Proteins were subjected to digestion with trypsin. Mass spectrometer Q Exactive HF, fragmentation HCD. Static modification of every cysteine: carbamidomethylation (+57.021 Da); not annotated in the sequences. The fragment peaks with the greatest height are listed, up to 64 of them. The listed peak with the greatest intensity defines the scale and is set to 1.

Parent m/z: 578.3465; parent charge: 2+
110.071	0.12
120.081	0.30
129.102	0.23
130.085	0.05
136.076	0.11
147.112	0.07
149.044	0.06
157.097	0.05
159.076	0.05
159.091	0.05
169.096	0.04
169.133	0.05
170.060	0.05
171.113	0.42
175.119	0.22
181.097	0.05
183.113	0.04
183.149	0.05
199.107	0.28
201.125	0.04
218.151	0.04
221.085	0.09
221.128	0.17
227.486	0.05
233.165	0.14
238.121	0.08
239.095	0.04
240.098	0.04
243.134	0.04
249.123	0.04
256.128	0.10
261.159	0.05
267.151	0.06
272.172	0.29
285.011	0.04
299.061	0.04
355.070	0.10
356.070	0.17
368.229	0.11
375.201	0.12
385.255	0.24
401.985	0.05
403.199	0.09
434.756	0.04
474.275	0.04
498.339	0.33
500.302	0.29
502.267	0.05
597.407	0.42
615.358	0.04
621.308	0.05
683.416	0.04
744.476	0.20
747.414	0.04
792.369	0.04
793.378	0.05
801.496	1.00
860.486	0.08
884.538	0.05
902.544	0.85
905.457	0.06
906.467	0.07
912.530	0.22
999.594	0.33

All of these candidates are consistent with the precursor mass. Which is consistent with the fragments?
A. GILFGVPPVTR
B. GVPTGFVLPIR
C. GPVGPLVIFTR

Option: B; peptide: GVPTGFVLPIR.

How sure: very strong, 99%
Peak identities: [(120.081, "F immonium"), (129.102, "a(2)"), (157.097, "b(2)"), (159.076, "internal-TG"), (171.113, "internal-PT-CO"), (175.119, "y(1)"), (181.097, "internal-PT-H2O"), (199.107, "internal-PT"), (256.128, "internal-PTG"), (368.229, "y(3)-NH3"), (385.255, "y(3)"), (403.199, "internal-PTGF"), (498.339, "y(4)"), (500.302, "y(9)++"), (502.267, "internal-PTGFV"), (597.407, "y(5)"), (744.476, "y(6)"), (801.496, "y(7)"), (884.538, "y(8)-H2O"), (902.544, "y(8)"), (999.594, "y(9)")]